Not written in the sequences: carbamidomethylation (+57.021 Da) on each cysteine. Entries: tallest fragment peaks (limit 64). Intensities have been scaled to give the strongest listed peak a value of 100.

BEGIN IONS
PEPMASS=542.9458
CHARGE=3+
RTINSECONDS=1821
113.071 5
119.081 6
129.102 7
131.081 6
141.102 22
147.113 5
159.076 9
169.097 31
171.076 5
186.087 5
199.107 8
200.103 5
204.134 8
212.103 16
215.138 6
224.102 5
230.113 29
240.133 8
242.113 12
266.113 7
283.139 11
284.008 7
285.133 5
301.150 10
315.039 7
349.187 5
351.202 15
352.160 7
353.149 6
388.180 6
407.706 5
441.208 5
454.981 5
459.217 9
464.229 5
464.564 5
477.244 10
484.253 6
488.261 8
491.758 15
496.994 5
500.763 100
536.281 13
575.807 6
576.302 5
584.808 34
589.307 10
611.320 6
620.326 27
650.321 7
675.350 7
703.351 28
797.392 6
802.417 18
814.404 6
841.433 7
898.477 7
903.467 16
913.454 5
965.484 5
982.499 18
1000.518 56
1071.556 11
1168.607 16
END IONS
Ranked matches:
#1 ASTQAPAPTVNTHFGK (very strong)
PTMs: none | Molecular formula: C71H111N21O23 | Calculated monoisotopic mass: 1625.8162 Da | Error: -0.4 ppm | Matched intensity: 80% | Bond coverage: 13 of 15 | Protein match: Neuroligin-3 (NLGN3, Q9NZ94) | Position in protein: 35-50 | Order not shown by the fragments: A1-S2, T3-Q4
Interpreted peaks: y1-H2O (129.102), a2 (131.081), internal-AP-CO (141.102), y1 (147.113), b2 (159.076), internal-AP (169.097), internal-PT (199.107), internal-QA (200.103), y2 (204.134), internal-TQ-H2O (212.103), internal-TQ (230.113), internal-APA (240.133), b3-H2O (242.113), internal-TQA-H2O (283.139), internal-HF (285.133), internal-TQA (301.150), y3 (351.202), b4 (388.180), b5-H2O (441.208), b5 (459.217), y4 (488.261), y9-H2O²⁺ (491.758), y9²⁺ (500.763), y10²⁺ (536.281), y11-H2O²⁺ (575.807), y11²⁺ (584.808), y5 (589.307), y12-H2O²⁺ (611.320), y12²⁺ (620.326), internal-PTVNTH (650.321), y13-H2O²⁺ (675.350), y6 (703.351), y7 (802.417), y8 (903.467), y9-H2O (982.499), y9 (1000.518), y10 (1071.556), y11 (1168.607)

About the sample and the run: Species sampled: Homo sapiens. The sample was digested using trypsin. Fragmentation was done with HCD.